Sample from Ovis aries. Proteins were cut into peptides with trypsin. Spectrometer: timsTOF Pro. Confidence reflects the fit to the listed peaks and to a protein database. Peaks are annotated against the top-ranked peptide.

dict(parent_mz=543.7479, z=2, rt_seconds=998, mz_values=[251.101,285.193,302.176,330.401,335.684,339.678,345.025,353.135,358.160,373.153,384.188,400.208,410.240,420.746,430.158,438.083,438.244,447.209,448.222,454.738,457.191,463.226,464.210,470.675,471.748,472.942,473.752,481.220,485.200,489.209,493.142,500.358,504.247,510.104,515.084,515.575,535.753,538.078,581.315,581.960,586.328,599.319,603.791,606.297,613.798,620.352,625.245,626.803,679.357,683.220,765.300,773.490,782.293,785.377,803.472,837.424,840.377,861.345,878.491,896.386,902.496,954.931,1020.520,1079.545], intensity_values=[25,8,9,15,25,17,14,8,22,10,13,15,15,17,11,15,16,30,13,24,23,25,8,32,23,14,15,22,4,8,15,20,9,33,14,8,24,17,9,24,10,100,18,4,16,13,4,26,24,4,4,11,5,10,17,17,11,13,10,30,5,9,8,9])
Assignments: 373.153 b3 | 384.188 y3-NH3 | 448.222 y8-H2O²⁺ | 581.315 y5-H2O | 599.319 y5 | 785.377 y7
Plausible peptides:
  [Acetyl]-MQADPTPER (prob. 90%)
Mass error: +0.1 ppm; Observed mass: 1085.481 Da; Residues the ladder does not order: M1-Q2, P5-R9